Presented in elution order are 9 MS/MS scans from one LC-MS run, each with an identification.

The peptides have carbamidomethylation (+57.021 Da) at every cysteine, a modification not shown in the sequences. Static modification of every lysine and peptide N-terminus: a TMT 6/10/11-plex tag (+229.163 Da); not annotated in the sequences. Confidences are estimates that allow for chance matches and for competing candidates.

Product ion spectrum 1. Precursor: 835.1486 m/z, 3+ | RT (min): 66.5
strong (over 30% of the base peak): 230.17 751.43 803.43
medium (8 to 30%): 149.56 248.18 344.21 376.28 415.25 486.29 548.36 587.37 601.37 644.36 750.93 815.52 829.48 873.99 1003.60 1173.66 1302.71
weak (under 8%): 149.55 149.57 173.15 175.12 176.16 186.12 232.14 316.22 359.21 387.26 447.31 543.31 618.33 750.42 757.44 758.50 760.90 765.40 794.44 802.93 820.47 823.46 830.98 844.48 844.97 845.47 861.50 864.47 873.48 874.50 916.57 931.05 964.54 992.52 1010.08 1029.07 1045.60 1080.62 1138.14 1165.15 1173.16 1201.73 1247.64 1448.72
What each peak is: y(1) +K 376.28; y(2) +A 447.31; y(3) +T 548.36; y(5) +PI 758.50; y(6) +G 815.52; y(7) +T 916.57; y(8) +S 1003.60; y(11) +PSD 1302.71; y(18)^2 1080.62; b(1) +N 344.21; b(2) +A 415.25; b(3) +A 486.29; b(4) +G 543.31; b(5) +T 644.36; b(6) +I 757.44; b(7) +S 844.48; b(8) +K 1201.73; b(8)^2 601.37; b(11)^2 +PSD 750.93; b(12)^2 +S 794.44; b(13)^2 +T 844.97; b(14)^2 +G 873.48; b(17)^2 +PIT 1029.07; b(14)-18^2 864.47; a(1) 316.22; a(2) 387.26; parent-17^3 829.48; cleaved tag 230.17; b(11)^2 13C 751.43; b(13)^2 13C 845.47
Proposed peptide: NAAGTISKPSDSTGPITAK
ID confidence: 99%
Modified residues: only the fixed ones; Calculated mass: 2502.4262 Da; Matched intensity: 55%; Cleavages seen: 15 of 18

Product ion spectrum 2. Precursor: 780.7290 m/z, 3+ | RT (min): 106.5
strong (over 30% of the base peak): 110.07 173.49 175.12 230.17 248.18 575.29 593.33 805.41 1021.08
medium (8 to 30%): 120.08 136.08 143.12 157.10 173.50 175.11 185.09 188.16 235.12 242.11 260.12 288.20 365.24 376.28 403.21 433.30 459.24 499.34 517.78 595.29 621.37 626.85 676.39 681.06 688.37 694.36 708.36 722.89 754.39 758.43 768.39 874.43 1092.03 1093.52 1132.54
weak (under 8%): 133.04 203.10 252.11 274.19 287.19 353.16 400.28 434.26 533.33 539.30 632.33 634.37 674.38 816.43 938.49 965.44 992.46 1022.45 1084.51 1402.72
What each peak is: y(1) +K 376.28; y(2) +G 433.30; y(3) +C 593.33; y(4) +D 708.36; y(5) +P 805.41; y(5)^2 403.21; y(6) +C 965.44; b(1) +G 287.19; b(2) +F 434.26; b(3) +V 533.33; b(4) +T 634.37; b(7)^2 +ERD 517.78; b(8)^2 +D 575.29; b(10)^2 +IL 688.37; b(11)^2 +C 768.39; b(13)^2 +PD 874.43; b(8)-17 1132.54; imm F 120.08; imm C(cam) 133.04; cleaved tag 230.17
Proposed peptide: GFVTERDDILCPDCGK
ID confidence: 99%
Modified residues: only the fixed ones; Calculated mass: 2339.1655 Da; Matched intensity: 41%; Cleavages seen: 12 of 15

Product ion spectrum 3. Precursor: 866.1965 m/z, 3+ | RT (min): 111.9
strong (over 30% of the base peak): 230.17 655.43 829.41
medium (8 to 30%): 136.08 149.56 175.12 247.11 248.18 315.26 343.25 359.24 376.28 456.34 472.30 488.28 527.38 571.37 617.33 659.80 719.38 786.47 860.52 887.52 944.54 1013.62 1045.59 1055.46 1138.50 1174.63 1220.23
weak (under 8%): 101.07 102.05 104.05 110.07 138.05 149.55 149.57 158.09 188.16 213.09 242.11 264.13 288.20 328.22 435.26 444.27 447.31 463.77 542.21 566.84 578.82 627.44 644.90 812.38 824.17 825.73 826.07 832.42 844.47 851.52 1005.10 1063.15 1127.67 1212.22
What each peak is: y(1) +K 376.28; y(14)^2 1013.62; y(15)^2 +V 1063.15; y(16)^2 +E 1127.67; b(1) +I 343.25; b(2) +E 472.30; b(3) +V 571.37; b(12)^2 860.52; y(14)-17^2 1005.10; b(12)-18^2 851.52; a(1) 315.26; imm E 102.05; cleaved tag 230.17
Proposed peptide: IEVPVSGRPKPTITWTK
ID confidence: 90%
Modified residues: only the fixed ones; Calculated mass: 2595.5721 Da; Matched intensity: 26%; Cleavages seen: 5 of 16

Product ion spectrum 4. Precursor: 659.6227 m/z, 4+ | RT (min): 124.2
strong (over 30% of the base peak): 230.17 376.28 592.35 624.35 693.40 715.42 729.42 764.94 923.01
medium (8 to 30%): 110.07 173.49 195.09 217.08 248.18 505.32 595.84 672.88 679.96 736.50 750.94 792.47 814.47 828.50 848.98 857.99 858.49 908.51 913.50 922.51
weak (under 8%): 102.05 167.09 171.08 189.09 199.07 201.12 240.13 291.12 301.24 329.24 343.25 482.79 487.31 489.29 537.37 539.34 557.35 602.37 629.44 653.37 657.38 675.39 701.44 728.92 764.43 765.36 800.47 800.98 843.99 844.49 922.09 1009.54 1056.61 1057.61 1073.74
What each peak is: y(1) +K 376.28; y(2) +E 505.32; y(3) +S 592.35; y(4) +T 693.40; y(5) +V 792.47; b(1) +V 329.24; b(3) +LD 557.35; b(7)^2 482.79; b(9)^2 +PE 595.84; b(10)^2 +G 624.35; b(11)^2 +P 672.88; b(12)^2 +L 729.42; b(13)^2 +A 764.94; b(14)^2 +V 814.47; b(15)^2 +S 857.99; b(16)^2 +E 922.51; y(2)-18 487.31; y(4)-18 675.39; b(3)-18 539.34; b(15)-18^2 848.98; a(1) 301.24; TS-18 internal 171.08; TS internal 189.09; SE-18 internal 199.07; VT internal 201.12; SE internal 217.08; imm E 102.05; cleaved tag 230.17; b(15)^2 13C 858.49; b(16)^2 13C 923.01
Proposed peptide: VLDRPGPPEGPLAVSEVTSEK
ID confidence: 99%
Modified residues: only the fixed ones; Calculated mass: 2634.4634 Da; Matched intensity: 71%; Cleavages seen: 15 of 20

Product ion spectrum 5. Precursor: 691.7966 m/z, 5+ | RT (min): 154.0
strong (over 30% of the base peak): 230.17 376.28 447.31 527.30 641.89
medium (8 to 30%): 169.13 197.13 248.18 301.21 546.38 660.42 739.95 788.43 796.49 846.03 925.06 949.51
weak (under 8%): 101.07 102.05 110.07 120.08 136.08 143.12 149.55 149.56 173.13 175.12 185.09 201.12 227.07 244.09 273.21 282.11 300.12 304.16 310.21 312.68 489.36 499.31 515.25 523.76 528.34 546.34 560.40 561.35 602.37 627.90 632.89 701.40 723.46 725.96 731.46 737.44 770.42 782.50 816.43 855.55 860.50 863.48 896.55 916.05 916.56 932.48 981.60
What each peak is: y(1) +K 376.28; y(2) +A 447.31; y(3) +V 546.38; y(4) +N 660.42; y(7) +SSD 949.51; b(1) +A 301.21; b(3) +PE 527.30; b(5) +PI 737.44; b(8)^2 +STK 641.89; b(10)^2 +PV 739.95; b(11)^2 +I 796.49; b(12)^2 +V 846.03; b(13)^2 +T 896.55; b(14)^2 +G 925.06; b(15)^2 +L 981.60; b(8)-18^2 632.89; b(14)-18^2 916.05; a(1) 273.21; a(3) 499.31; PV-28 internal 169.13; IS-28 internal 173.13; PV internal 197.13; IS internal 201.12; QD internal 244.09; PVI internal 310.21; STK internal 546.34; imm Q 101.07; imm E 102.05; cleaved tag 230.17; b(14)-18^2 13C 916.56
Proposed peptide: APEPISTKPVIVTGLQDTTVSSDNVAK
ID confidence: 99%
Modified residues: only the fixed ones; Calculated mass: 3453.9539 Da; Matched intensity: 75%; Cleavages seen: 15 of 26

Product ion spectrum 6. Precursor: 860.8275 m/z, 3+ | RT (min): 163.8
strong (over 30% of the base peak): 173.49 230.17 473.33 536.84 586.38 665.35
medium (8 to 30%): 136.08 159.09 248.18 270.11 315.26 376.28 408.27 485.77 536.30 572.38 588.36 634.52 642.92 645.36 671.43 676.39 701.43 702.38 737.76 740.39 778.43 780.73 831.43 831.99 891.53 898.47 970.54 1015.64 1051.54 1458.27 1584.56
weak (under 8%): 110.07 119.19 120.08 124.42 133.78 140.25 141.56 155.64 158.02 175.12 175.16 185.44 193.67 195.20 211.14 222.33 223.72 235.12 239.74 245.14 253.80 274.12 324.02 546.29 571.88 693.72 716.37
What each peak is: y(1) +K 376.28; y(2) +C 536.30; y(3) +E 665.35; y(4) +L 778.43; y(6) +CI 1051.54; b(3)^2 +LKD 408.27; b(6)^2 +TVG 536.84; b(7)^2 +V 586.38; b(8)^2 +L 642.92; b(9)^2 +G 671.43; a(1) 315.26; cleaved tag 230.17
Proposed peptide: LKDTVGVLGTSCILECK
ID confidence: 99%
Modified residues: only the fixed ones; Calculated mass: 2579.4635 Da; Matched intensity: 31%; Cleavages seen: 10 of 16

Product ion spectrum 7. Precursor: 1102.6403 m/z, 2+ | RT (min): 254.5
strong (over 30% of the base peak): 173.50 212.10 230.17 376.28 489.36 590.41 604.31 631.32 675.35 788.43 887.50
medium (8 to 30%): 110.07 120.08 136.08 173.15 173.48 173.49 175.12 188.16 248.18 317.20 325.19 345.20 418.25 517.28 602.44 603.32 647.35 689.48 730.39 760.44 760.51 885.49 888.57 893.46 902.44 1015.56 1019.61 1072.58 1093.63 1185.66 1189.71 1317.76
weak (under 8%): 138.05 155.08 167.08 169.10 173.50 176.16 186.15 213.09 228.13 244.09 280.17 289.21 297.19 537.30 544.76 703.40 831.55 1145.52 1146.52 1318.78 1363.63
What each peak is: y(1) +K 376.28; y(2) +L 489.36; y(3) +T 590.41; y(4) +V 689.48; y(5) +A 760.51; y(6) +A 831.55; y(7) +G 888.57; y(8) +M 1019.61; y(10) +GL 1189.71; b(1) +S 317.20; b(2) +T 418.25; b(4) +GE 604.31; b(5) +A 675.35; b(6) +L 788.43; b(7) +V 887.50; b(8) +Q 1015.56; b(9) +G 1072.58; b(10) +L 1185.66; a(1) 289.21; a(5) 647.35; a(6) 760.44; parent-18^2 1093.63; VQ internal 228.13; cleaved tag 230.17
Proposed peptide: STGEALVQGLMGAAVTLK
ID confidence: 99%
Modified residues: only the fixed ones; Calculated mass: 2203.2652 Da; Matched intensity: 58%; Cleavages seen: 16 of 17

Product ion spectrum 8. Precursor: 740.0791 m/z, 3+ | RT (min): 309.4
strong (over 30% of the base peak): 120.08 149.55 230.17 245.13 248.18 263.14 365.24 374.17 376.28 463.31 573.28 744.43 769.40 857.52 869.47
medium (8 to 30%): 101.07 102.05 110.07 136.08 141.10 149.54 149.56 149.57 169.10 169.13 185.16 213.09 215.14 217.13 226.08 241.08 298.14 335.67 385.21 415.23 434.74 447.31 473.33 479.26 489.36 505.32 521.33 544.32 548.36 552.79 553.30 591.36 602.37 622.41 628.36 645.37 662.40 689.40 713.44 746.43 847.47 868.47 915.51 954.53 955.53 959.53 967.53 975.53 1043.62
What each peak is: y(4) 544.32; y(5) +T 645.37; y(6) +V 744.43; y(7) +L 857.52; y(9) +SV 1043.62; b(4) 602.37; b(5) +S 689.40; b(6) +G 746.43; b(7) +T 847.47; b(8) +Q 975.53; imm Q 101.07; imm E 102.05; cleaved tag 230.17
Proposed peptide: VVSSSGTQEASVLVTIQQR
ID confidence: 90%
Modified residues: only the fixed ones; Calculated mass: 2217.2168 Da; Matched intensity: 21%; Cleavages seen: 10 of 18

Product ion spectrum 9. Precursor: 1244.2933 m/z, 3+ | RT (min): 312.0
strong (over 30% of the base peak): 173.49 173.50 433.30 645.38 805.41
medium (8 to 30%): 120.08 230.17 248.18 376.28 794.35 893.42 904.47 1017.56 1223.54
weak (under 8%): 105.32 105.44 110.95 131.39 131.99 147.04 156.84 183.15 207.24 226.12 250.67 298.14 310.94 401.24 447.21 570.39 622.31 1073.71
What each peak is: y(1) +K 376.28; y(2) +G 433.30; y(4) +PD 645.38; y(5) +C 805.41; y(6) +V 904.47; y(7) +L 1017.56; b(3) +NYD 622.31; b(5) +GD 794.35; b(6) +V 893.42; b(9) +QSD 1223.54; TSVL internal 401.24; imm F 120.08; cleaved tag 230.17
Proposed peptide: NYDGDVQSDILAQGFGSLGLM[+15.9949]TSVLVCPDGK
ID confidence: 90%
Modified residues: oxidation on M21; Calculated mass: 3729.8636 Da; Matched intensity: 48%; Cleavages seen: 10 of 30

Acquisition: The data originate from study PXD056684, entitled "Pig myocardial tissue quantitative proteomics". Taxonomy: Sus scrofa domesticus. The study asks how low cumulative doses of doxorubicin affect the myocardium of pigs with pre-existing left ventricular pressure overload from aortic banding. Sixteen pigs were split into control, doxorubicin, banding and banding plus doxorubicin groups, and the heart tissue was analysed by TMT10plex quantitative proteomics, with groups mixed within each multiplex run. The sample: strain: Large White; material: myocardial tissue. The enzyme used for digestion was trypsin. Instrument: Orbitrap Fusion, HCD.